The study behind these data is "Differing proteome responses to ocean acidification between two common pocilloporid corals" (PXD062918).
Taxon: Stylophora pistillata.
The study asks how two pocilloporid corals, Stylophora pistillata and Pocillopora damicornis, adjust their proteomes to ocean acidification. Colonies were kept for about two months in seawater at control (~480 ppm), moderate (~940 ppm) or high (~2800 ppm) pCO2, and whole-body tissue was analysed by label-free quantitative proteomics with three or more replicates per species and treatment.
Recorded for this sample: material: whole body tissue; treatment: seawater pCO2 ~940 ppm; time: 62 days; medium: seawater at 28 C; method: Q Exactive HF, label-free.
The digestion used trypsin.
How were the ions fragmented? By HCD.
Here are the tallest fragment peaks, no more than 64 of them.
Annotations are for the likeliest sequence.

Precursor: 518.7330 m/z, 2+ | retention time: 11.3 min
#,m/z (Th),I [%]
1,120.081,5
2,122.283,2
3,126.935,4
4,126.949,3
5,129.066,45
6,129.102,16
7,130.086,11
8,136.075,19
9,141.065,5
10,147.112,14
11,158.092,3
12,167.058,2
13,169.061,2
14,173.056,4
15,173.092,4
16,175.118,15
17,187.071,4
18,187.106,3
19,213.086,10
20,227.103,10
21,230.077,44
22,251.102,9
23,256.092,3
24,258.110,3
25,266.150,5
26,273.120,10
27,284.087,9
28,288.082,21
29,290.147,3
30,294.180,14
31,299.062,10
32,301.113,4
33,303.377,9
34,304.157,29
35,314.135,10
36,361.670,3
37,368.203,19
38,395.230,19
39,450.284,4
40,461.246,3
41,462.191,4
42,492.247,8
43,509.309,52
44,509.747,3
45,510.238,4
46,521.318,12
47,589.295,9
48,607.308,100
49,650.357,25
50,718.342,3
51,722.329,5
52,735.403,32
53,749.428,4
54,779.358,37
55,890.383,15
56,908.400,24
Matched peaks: F immonium 120.081, b2 129.066, y1-H2O 129.102, y1-NH3 130.086, y1 147.112, int EG-H2O 169.061, int GD 173.056, int EG 187.071, int DP 213.086, b3 258.110, y2 294.180, y5²⁺ 304.157, int PDT 314.135, y6²⁺ 361.670, y3 395.230, y4-H2O 492.247, y5-H2O 589.295, y5 607.308, y6 722.329, y7 779.358, y8-H2O 890.383, y8 908.400
Best match: GAEGDPDTFK
Chance of being right: 99%
Modifications: none; Formula: C44H65N11O18; Monoisotopic mass: 1035.4509 Da; Precursor mass error: +0.5 ppm; Intensity explained: 51%; Backbone bonds with an ion: 7 of 9; Precursor neutral mass: 1035.451 Da; Order not fixed by the main ion series: G1-A2, P6-D7